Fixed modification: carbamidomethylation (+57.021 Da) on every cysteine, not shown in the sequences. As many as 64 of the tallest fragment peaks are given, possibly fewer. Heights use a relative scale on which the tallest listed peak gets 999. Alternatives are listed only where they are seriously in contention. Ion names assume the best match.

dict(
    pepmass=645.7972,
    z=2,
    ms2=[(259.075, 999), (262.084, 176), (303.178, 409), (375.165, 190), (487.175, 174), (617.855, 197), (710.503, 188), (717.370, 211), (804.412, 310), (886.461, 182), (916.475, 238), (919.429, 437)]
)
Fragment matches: 259.08 -> b2; 919.43 -> y8; 804.41 -> y7; 717.37 -> y6
Match: [-17.0265]-QM[+15.9949]LDSAEQEIK
Reliability: 90%
Alternative assignments: none close
Modifications: cyclisation to pyroglutamate on the N-terminus and oxidation on M2; Chemical formula: C53H87N13O22S; Calculated mass: 1289.5809 Da; Neutral mass: 1289.580 Da; Order not fixed by the main ion series: Q1-M2, A6-K11

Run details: Species listed for the study: Synechococcus sp. and Picosynechococcus sp. PCC 7002. Cleaved with trypsin. MS used: Q Exactive HF-X. The peak lists were processed by MaxQuant, which moves fragments of known charge to their 1+ m/z.